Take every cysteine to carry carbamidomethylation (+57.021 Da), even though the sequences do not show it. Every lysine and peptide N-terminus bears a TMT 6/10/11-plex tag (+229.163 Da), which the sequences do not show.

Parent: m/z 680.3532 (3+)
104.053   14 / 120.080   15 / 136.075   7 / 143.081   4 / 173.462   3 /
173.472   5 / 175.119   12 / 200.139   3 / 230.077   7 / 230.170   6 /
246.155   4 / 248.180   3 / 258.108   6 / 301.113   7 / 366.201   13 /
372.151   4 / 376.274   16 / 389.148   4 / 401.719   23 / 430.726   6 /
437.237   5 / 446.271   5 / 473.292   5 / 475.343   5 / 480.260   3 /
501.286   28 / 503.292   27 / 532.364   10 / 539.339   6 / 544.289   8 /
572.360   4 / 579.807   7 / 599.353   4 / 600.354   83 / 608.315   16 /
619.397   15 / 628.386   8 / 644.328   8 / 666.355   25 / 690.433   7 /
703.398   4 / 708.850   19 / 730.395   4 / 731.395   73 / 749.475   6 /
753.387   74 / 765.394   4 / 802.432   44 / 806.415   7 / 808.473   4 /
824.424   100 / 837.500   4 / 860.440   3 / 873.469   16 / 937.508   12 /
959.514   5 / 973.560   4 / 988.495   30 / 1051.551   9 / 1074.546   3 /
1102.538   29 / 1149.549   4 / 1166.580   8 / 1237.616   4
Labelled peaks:
* 175.119 = y(1)
* 246.155 = y(2)
* 446.271 = y(4)
* 503.292 = y(5)
* 666.355 = y(6)
* 753.387 = y(7)
* 824.424 = y(8)
* 937.508 = y(9)
* 1051.551 = y(10)
* 1166.580 = y(11)
* 1237.616 = y(12)
* 501.286 = b(3)
* 600.354 = b(4)
* 731.395 = b(5)
* 802.432 = b(6)
* 873.469 = b(7)
* 988.495 = b(8)
* 1102.538 = b(9)
* 806.415 = y(8)-18
* 1149.549 = y(11)-17
* 473.292 = a(3)
* 572.360 = a(4)
* 703.398 = a(5)
* 1074.546 = a(9)
* 143.081 = internal AA
* 230.077 = internal DN
* 258.108 = internal AAD
* 301.113 = internal ADN
* 372.151 = internal AADN
* 389.148 = internal MAAD
* 104.053 = immonium M
* 136.075 = immonium Y
* 230.170 = intact tag
Assignment: DGVVMAADNLASYGSLAR - 0.99
Modified residues: only the fixed ones | Chemical formula: C84[13C]4H144N23[15N]O29S | Calculated mass: 2038.0356 Da | Precursor error: +1.0 ppm | Cleavages seen: 14 of 17 | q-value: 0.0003

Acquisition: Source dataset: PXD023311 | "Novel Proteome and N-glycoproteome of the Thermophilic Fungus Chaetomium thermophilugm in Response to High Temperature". Sample organism: Thermochaetoides thermophila. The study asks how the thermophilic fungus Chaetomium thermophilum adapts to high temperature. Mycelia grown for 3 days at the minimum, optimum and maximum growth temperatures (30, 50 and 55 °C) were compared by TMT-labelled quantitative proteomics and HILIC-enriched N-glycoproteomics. Conditions of this sample: strain: CGMCC 3.17990; material: mycelium; medium: CCM medium; time: 3 days growth; temperature: 30, 50 and 55 °C mixed in one TMT set; fraction: 6. The peptides come from proteins digested with trypsin. Instrument: Q Exactive Plus (fragmentation by HCD).